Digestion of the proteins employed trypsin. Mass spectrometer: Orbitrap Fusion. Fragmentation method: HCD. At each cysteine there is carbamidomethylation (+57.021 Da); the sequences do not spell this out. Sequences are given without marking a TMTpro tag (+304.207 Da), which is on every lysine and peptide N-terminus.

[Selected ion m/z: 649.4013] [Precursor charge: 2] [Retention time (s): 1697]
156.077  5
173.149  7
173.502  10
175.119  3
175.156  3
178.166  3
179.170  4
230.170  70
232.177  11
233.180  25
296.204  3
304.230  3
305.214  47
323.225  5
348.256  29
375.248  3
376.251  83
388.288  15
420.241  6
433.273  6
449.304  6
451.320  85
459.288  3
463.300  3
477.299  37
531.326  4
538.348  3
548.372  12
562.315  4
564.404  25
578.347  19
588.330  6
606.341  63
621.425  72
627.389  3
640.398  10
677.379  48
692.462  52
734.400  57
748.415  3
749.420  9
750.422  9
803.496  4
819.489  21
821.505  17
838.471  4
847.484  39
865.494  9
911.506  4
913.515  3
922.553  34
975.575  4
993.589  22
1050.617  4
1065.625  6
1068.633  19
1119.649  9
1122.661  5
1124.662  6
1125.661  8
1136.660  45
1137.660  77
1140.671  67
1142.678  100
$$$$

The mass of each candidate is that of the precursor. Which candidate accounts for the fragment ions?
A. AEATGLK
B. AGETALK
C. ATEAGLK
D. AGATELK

Candidate C. The b and y ion matches total 8 for A, 8 for B, 12 for C and 7 for D.

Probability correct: 0.99
Assigned peaks:
* 305.21 = tag ion
* 348.26 = a1
* 376.25 = b1
* 449.30 = a2
* 451.32 = y1
* 459.29 = b2-18
* 477.30 = b2
* 564.40 = y2
* 578.35 = a3
* 588.33 = b3-18
* 606.34 = b3
* 621.43 = y3
* 640.40 = prec-18(2+)
* 677.38 = b4
* 692.46 = y4
* 734.40 = b5
* 803.50 = y5-18
* 819.49 = a6
* 821.51 = y5
* 847.48 = b6
* 922.55 = y6